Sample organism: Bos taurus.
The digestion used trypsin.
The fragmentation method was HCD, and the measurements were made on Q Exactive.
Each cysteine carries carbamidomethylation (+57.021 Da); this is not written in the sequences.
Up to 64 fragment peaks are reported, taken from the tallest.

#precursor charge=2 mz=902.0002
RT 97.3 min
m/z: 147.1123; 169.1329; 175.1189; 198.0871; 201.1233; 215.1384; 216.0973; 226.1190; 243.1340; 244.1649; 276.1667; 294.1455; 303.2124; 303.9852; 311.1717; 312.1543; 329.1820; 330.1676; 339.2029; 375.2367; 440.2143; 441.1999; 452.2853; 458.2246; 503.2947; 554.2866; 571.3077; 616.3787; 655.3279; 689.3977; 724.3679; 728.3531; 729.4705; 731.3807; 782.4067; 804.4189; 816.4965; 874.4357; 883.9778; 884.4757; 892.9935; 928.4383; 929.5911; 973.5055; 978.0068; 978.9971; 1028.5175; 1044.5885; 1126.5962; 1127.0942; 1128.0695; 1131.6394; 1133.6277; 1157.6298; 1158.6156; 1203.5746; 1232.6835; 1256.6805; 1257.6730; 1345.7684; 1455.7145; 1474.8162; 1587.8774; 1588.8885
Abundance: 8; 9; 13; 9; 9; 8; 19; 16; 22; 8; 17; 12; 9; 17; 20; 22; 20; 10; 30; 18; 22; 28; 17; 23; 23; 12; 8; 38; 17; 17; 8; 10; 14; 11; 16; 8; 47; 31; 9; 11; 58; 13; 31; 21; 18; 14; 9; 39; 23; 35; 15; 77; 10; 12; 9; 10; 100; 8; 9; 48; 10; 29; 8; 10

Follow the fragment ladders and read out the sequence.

For precursor m/z 902.0002 and charge 2+: neutral mass 1801.986 Da.

With water plus a proton (19.018) as the starting point, the y ladder from the C-terminus reads:
y1 175.1189: +156.1011 = R
y2 276.1667: +101.0478 = T
y3 375.2367: +99.0700 = V
y4 503.2947: +128.0580 = Q
y5 616.3787: +113.0840 = L/I
y6 729.4705: +113.0918 = L/I
y7 816.4965: +87.0260 = S
y 1131.6394: +315.1429 = a gap, not read here
y 1232.6835: +101.0441 = T
y 1345.7684: +113.0849 = L/I
y 1474.8162: +129.0478 = E
Gap between the last y ion and the whole peptide (MH+): 328.18 = a gap, not read here

b ions: N-terminus first, starting mass one proton (1.007):
b2 216.0973: +215.0900 = possibly N + T, or Q + S
b3 329.1820: +113.0847 = L/I
b4 458.2246: +129.0426 = E
b5 571.3077: +113.0831 = L/I

These steps get as far as <215.0900>LELT<315.1429>SLLQVTR, leaving the gaps open. Read L as L or I.

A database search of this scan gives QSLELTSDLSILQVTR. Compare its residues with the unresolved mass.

- QS: calculated 215.091, observed 215.0900
- SDL: calculated 315.143, observed 315.1429
The whole peptide comes to 1801.979 Da, against 1801.986 measured.

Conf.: 0.99
Assigned peaks:
m/z 175.1189: y1
m/z 276.1667: y2
m/z 375.2367: y3
m/z 503.2947: y4
m/z 616.3787: y5
m/z 729.4705: y6
m/z 816.4965: y7
m/z 1131.6394: y10
m/z 1232.6835: y11
m/z 1345.7684: y12
m/z 1474.8162: y13
m/z 1587.8774: y14
m/z 216.0973: b2
m/z 329.1820: b3
m/z 458.2246: b4
m/z 571.3077: b5
m/z 198.0871: b2-18
m/z 311.1717: b3-18
m/z 312.1543: b3-17
m/z 440.2143: b4-18
m/z 441.1999: b4-17
m/z 554.2866: b5-17
m/z 655.3279: b6-17
m/z 892.9935: p-18^2+
m/z 201.1233: internal SL
m/z 215.1384: internal LT
m/z 243.1340: internal LE
m/z 330.1676: internal SLE
m/z 1588.8885: y14 13C